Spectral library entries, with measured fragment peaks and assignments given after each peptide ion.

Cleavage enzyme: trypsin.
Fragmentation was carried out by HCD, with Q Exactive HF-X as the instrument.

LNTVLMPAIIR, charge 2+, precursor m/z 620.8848
<peaks>
1. 110.07 (rel. int. 4)
2. 120.08 (rel. int. 12)
3. 129.10 (rel. int. 6)
4. 130.09 (rel. int. 3)
5. 135.00 (rel. int. 3)
6. 136.08 (rel. int. 7)
7. 147.11 (rel. int. 5)
8. 155.12 (rel. int. 4)
9. 171.11 (rel. int. 2)
10. 173.13 (rel. int. 11) [TV-CO internal]
11. 175.12 (rel. int. 14) [y1]
12. 183.12 (rel. int. 15) [TV-H2O internal]
13. 183.15 (rel. int. 3)
14. 185.17 (rel. int. 3) [VL-CO internal]
15. 198.09 (rel. int. 4) [NT-H2O internal]
16. 199.18 (rel. int. 3) [II-CO internal]
17. 200.14 (rel. int. 9) [a2]
18. 201.13 (rel. int. 12) [TV internal]
19. 211.11 (rel. int. 10) [b2-NH3]
20. 211.15 (rel. int. 4)
21. 213.16 (rel. int. 4) [VL internal]
22. 216.10 (rel. int. 6) [NT internal]
23. 217.14 (rel. int. 3)
24. 227.18 (rel. int. 3) [II internal]
25. 228.14 (rel. int. 41) [b2]
26. 269.16 (rel. int. 4)
27. 282.18 (rel. int. 4) [PAI internal]
28. 283.18 (rel. int. 3)
29. 285.16 (rel. int. 5)
30. 285.20 (rel. int. 3) [y5++]
31. 288.21 (rel. int. 3) [y2]
32. 294.15 (rel. int. 2)
33. 296.20 (rel. int. 7) [TVL-H2O internal]
34. 297.16 (rel. int. 7) [NTV-H2O internal]
35. 300.95 (rel. int. 3)
36. 310.22 (rel. int. 5)
37. 311.18 (rel. int. 33) [b3-H2O]
38. 314.21 (rel. int. 4) [TVL internal]
39. 315.17 (rel. int. 5) [NTV internal]
40. 329.19 (rel. int. 29) [b3]
41. 339.21 (rel. int. 4)
42. 365.23 (rel. int. 6)
43. 382.25 (rel. int. 8)
44. 383.24 (rel. int. 6)
45. 392.24 (rel. int. 3)
46. 393.23 (rel. int. 5)
47. 400.27 (rel. int. 4)
48. 409.29 (rel. int. 4)
49. 410.25 (rel. int. 12) [b4-H2O]
50. 411.23 (rel. int. 6) [b4-NH3]
51. 428.26 (rel. int. 6) [b4]
52. 491.27 (rel. int. 3)
53. 498.32 (rel. int. 4) [y9-H2O++]
54. 508.36 (rel. int. 3)
55. 523.33 (rel. int. 5) [b5-H2O]
56. 536.29 (rel. int. 4)
57. 552.36 (rel. int. 4) [y5-NH3]
58. 555.34 (rel. int. 4) [y10-H2O++]
59. 569.39 (rel. int. 68) [y5]
60. 700.43 (rel. int. 53) [y6]
61. 809.44 (rel. int. 3)
62. 813.51 (rel. int. 100) [y7]
63. 912.58 (rel. int. 29) [y8]
64. 1013.63 (rel. int. 32) [y9]
</peaks>
Estimated confidence: secure